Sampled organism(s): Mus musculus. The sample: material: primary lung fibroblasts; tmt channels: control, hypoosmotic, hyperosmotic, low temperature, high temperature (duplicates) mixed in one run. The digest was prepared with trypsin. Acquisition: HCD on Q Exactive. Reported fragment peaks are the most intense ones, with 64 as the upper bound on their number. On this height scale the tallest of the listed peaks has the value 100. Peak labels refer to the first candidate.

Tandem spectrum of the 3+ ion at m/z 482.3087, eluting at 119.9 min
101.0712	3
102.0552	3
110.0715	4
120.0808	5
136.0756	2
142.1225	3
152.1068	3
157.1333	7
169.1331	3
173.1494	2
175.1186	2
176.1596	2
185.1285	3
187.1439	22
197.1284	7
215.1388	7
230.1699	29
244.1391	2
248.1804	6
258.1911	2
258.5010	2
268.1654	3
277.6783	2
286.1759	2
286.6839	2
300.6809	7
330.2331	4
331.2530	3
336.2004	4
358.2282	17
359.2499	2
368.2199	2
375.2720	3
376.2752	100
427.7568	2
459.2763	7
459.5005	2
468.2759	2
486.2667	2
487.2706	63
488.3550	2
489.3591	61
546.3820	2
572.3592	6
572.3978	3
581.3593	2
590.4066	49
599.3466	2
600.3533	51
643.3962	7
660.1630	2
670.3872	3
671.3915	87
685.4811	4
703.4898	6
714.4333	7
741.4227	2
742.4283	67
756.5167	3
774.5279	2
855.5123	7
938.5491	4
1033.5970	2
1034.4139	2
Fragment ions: 376.2752 = y1+ +K(tmt), 489.3591 = y2+ +L, 590.4066 = y3+ +T, 703.4898 = y4+ +L, 774.5279 = y5+ +A, 358.2282 = b1+ +(tmt)-Q, 487.2706 = b2+ +E, 600.3533 = b3+ +L, 671.3915 = b4+ +A, 742.4283 = b5+ +A, 855.5123 = b6+ +L, 359.2499 = y1-NH3+, 572.3978 = y3-H2O+, 685.4811 = y4-H2O+, 756.5167 = y5-H2O+, 938.5491 = b7-H2O+, 330.2331 = a1+, 459.2763 = a2+, 572.3592 = a3+, 643.3962 = a4+, 714.4333 = a5+, 157.1333 = int. LA-CO, 185.1285 = int. LA, 187.1439 = int. LT-CO, 197.1284 = int. LT-H2O, 215.1388 = int. LT, 268.1654 = int. ALT-H2O, 286.1759 = int. ALT, 101.0712 = imm Q, 102.0552 = imm E, 230.1699 = whole tag
Proposed peptide: (tmt)-QELAALTLK(tmt) 99%
Chemical formula: C60[13C]8H119N13[15N]2O18
Cleavages seen: 8 of 8
Source protein: SUN domain-containing protein 2 (Sun2, Q8BJS4)
Position in protein: 437-445
Species: Mus musculus
Observed mass: 1443.904 Da